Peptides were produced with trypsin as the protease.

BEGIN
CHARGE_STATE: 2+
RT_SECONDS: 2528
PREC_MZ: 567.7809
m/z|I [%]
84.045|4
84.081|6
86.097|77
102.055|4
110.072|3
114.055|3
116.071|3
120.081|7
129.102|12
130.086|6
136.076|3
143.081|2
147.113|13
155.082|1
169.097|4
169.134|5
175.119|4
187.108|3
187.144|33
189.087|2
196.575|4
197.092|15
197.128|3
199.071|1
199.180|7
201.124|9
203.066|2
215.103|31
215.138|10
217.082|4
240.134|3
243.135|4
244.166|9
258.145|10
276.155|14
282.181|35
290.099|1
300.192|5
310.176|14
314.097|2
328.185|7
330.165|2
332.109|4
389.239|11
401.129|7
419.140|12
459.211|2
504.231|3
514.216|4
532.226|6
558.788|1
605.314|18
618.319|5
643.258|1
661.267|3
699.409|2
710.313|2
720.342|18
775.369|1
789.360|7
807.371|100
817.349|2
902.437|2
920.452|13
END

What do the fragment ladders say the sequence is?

The precursor, m/z 567.7809 with charge state 2+, has neutral mass 1133.547 Da.

y series, reading in from the C-terminus, initial value water plus a proton (19.018):
y1 147.113: +128.095 = K
y2 276.155: +129.042 = E
y3 389.239: +113.084 = L/I
y5 605.314: +216.075 = a gap that could be D + T, or E + S
y6 720.342: +115.028 = D
y7 807.371: +87.029 = S
y8 920.452: +113.081 = L/I
MH+ - last y ion: 214.10 = a gap that could be D + V

The b ions, taken from the N-terminus, build up from a proton (1.007):
b1 114.055: +113.048 = A with the terminal +42.01
b2 215.103: +101.048 = T
b3 328.185: +113.082 = L/I

Combined: [+42.0106]-ATLSD(216.075 Da)LEK. These steps give only the mass of each gap. Any L could be I.

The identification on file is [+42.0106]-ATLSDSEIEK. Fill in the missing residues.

SE weighs 216.075, for the gap of 216.075.
Total: 1133.545 Da calculated, 1133.547 Da from the precursor.

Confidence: confident
Peak assignments:
ion	m/z
y7	807.37
Imm-L/I	86.10
internal TL-28	187.14
b2	215.10
y5	605.31
y6	720.34
b2-18	197.09
b3-18	310.18
y2	276.16
y8	920.45
y1	147.11
internal SDSE	419.14
y1-18	129.10
y3	389.24
y2-18	258.15
internal TL	215.14
internal LS	201.12
y7-18	789.36
b3	328.19
Imm-K-17	84.08
y1-17	130.09
a3	300.19
internal EI	243.14
Imm-E	102.06
Imm-E-18	84.05
internal DSE	332.11
internal SE	217.08
a2	187.11
internal TL-18	197.13
b1	114.06
y8-18	902.44
internal SEIE	459.21
internal DSE-18	314.10
internal SEI	330.17
internal SD	203.07
internal SE-28	189.09
internal SE-18	199.07
internal SDS	290.10